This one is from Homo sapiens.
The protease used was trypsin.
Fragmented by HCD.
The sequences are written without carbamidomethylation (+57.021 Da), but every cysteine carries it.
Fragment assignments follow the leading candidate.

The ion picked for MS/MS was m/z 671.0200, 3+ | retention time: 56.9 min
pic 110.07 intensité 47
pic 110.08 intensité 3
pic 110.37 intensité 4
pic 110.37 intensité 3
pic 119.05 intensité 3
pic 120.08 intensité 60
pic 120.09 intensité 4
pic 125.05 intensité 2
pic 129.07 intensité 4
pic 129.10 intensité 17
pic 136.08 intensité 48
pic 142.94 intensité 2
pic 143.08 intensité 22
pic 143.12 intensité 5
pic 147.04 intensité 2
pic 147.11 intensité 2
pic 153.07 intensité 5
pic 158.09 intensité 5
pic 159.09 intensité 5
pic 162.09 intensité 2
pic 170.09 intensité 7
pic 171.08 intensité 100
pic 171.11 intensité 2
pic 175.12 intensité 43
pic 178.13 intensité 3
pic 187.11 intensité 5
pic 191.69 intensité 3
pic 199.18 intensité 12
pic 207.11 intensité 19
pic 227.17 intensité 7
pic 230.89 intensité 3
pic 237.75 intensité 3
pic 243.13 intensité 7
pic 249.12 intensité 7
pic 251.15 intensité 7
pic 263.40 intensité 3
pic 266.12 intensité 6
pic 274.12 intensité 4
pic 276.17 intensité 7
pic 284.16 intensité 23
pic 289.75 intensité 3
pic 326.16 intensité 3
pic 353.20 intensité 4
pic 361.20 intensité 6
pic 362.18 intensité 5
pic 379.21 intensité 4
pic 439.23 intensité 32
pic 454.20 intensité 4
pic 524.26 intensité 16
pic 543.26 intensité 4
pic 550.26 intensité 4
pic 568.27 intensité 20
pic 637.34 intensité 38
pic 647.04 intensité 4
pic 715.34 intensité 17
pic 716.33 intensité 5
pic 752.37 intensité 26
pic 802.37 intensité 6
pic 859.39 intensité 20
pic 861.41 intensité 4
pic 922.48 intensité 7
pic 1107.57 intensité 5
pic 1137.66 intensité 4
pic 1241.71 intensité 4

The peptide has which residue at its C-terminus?
Arginine, i.e. R.

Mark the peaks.
y1	175.12
y2	361.20
y3	524.26
y4	637.34
y5	752.37
y7	922.48
y9	1107.57
b1	171.08
b2	284.16
y1-NH3	158.09
a1	143.08
internal GL-CO	143.12
internal GL	171.11
internal LL-CO	199.18
internal LL	227.17
internal LE	243.13
internal LH	251.15
internal HQ	266.12
internal LHQ	379.21
immonium H	110.07
immonium Y	136.08
immonium W	159.09

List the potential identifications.
(ac)-QLLELHQGQGLDIYWR
Chance of being right: 0.90
Runners-up: none close

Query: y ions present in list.
y1, y2, y3, y4, y5, y7 and y9.

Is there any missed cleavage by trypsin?
Count: 0.

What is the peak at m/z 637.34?
The peak at m/z 637.34 is assigned to y4, which represents the last 4 residues (IYWR), charge 1+.

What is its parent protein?
Geranylgeranyl pyrophosphate synthase (GGPS1, O95749), residues 118 to 133.